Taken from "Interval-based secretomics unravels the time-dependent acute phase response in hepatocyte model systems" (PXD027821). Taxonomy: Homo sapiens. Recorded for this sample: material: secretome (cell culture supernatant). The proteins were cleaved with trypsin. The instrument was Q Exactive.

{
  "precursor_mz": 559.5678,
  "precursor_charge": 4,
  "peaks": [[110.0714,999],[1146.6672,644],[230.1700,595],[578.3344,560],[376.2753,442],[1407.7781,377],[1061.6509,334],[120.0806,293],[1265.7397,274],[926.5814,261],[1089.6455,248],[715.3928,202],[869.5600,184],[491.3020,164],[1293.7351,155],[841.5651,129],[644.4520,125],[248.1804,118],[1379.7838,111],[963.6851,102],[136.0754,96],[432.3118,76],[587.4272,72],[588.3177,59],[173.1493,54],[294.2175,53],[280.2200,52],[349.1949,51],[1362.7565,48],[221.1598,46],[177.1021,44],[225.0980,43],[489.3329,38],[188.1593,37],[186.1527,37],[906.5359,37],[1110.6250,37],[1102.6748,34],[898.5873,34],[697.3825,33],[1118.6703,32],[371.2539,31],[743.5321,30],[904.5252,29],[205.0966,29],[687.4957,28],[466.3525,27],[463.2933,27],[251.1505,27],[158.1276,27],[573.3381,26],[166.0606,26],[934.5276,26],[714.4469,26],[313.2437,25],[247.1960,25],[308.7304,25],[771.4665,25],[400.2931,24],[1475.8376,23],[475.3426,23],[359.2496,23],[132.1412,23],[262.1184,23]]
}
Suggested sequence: [TMT6plex]-K[TMT6plex]GPQGYGFNLHSDK[TMT6plex] (confidence 99%)
Modifications: a TMT 6/10/11-plex tag on the N-terminus, a TMT 6/10/11-plex tag on K1 and a TMT 6/10/11-plex tag on K14
Molecular formula: C93[13C]12H162N23[15N]3O27
Monoisotopic mass: 2234.2416 Da
Precursor mass error: +0.2 ppm
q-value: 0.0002
Source protein: Na(+)/H(+) exchange regulatory cofactor NHE-RF2 (NHERF2, Q15599)
Position in protein: 156-169
Organism: Homo sapiens
Observed mass: 2234.242 Da
Residues the ladder does not order: none
Ion assignments: {"110.0714": "immonium H", "120.0806": "immonium F", "136.0754": "immonium Y", "177.1021": "int GF-CO", "205.0966": "int GF", "225.0980": "int HS", "230.1700": "cleaved tag", "251.1505": "int LH", "262.1184": "int FN", "294.2175": "b1++", "349.1949": "y4-H2O++", "359.2496": "y1-NH3+", "371.2539": "b3++", "376.2753": "y1+", "491.3020": "y2+", "578.3344": "y3+", "587.4272": "b1+", "644.4520": "b2+", "697.3825": "y4-H2O+", "715.3928": "y4+", "841.5651": "a4+", "869.5600": "b4+", "898.5873": "a5+", "926.5814": "b5+", "1061.6509": "a6+", "1089.6455": "b6+", "1118.6703": "a7+", "1146.6672": "b7+", "1265.7397": "a8+", "1293.7351": "b8+", "1379.7838": "a9+", "1407.7781": "b9+"}